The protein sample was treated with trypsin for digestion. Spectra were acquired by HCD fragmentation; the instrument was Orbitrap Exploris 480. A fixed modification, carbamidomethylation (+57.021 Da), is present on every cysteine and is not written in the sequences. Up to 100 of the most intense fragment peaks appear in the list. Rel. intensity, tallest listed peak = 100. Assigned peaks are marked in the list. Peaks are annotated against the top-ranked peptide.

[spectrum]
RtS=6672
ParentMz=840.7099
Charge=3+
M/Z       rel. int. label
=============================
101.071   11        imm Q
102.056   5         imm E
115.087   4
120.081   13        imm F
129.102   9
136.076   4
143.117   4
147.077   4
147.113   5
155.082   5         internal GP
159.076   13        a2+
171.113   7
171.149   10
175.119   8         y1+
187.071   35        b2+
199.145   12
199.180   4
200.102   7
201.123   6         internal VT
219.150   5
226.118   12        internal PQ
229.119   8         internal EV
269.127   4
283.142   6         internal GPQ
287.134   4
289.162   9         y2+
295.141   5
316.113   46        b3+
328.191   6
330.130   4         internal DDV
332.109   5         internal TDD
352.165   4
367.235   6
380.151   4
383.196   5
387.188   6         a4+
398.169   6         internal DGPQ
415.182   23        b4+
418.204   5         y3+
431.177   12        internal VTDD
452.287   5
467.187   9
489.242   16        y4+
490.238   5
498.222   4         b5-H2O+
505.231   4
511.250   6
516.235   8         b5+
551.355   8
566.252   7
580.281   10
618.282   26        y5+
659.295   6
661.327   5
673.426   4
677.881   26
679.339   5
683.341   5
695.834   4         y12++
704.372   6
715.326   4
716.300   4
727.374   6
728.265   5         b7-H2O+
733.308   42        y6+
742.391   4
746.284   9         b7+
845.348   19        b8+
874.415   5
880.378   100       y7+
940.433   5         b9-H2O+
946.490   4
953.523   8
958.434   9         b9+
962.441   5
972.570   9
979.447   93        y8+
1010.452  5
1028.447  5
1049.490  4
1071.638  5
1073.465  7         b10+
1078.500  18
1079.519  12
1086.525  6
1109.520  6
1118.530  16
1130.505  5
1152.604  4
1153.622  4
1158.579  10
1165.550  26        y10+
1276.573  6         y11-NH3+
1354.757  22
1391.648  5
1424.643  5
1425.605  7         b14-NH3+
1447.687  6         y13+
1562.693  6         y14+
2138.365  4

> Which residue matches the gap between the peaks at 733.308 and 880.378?
The gap amounts to 147.070; the matching residue is phenylalanine (F) at residue mass 147.068.

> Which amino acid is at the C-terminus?
R (arginine).

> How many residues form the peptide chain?
23 residues in total.

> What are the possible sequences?
GEEVTDDVIDGPQSVVFDEAENR
Confidence in the match: 90%
Probable co-eluting peptide: VVEPGEVDALTLGLAAK, charge 2, m/z 841.48; its peaks: y1+ 147.113, b2+ 199.145, y7+ 673.426, y10+ 972.570, y11+ 1071.638, y14+ 1354.757